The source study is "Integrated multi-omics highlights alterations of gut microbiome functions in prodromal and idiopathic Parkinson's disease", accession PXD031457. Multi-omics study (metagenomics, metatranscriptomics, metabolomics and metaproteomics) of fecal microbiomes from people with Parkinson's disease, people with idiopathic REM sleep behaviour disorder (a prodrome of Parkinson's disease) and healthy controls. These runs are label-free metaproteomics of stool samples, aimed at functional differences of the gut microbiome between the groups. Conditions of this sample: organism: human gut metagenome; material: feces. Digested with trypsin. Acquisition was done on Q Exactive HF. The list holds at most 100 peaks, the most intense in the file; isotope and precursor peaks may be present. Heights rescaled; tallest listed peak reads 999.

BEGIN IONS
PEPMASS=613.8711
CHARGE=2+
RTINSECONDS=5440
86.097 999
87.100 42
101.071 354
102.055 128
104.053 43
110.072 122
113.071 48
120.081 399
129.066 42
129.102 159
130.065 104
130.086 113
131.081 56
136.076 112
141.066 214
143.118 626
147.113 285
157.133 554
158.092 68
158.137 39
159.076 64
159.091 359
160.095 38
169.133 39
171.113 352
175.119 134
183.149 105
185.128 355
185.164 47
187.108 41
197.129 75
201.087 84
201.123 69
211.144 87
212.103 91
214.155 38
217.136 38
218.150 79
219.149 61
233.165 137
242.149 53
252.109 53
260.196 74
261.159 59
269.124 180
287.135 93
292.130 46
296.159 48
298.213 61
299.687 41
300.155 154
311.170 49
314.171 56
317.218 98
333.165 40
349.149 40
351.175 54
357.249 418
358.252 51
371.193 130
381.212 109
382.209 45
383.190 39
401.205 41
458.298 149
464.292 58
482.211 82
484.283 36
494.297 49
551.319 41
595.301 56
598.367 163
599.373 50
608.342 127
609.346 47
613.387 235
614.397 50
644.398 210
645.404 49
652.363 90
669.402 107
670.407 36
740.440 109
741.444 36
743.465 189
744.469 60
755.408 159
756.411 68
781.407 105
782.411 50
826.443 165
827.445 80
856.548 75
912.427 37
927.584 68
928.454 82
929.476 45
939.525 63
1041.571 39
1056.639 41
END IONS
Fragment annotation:
86.097 → L/I immonium
87.100 → L/I immonium M+1
102.055 → E immonium
129.102 → y1-H2O
130.086 → y1-NH3
143.118 → a2
147.113 → y1
171.113 → b2
260.196 → y2
296.159 → int(IEA-H2O)
300.155 → b3
314.171 → int(IEA)
357.249 → y3
358.252 → y3 M+1
371.193 → b4
458.298 → y4
464.292 → y9²⁺
644.398 → y6
645.404 → y6 M+1
652.363 → b7-H2O
743.465 → y7
744.469 → y7 M+1
856.548 → y8
927.584 → y9
1056.639 → y10
Suggested sequence: GIEALVSVTPIK, firm, 99%
Modified residues: none; Error: -0.4 ppm; Explained intensity: 39%; Measured neutral mass: 1225.728 Da; Order taken from the database: G1-I2, S7-V8